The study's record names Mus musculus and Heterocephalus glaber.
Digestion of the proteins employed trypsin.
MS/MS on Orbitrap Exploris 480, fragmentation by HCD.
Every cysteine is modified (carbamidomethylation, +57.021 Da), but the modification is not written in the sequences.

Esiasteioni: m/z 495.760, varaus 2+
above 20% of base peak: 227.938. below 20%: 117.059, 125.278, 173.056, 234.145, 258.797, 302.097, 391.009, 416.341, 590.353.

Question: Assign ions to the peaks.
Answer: y2 +SK (234.145), y5 +IKD (590.353), b2 +DG (173.056), b3 +E (302.097)

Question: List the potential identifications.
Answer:
1) DGEVIKDSK	very strong, 99%

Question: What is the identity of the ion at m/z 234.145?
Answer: Peak m/z 234.145 -> y2: the last 2 residues (SK), charge 1+.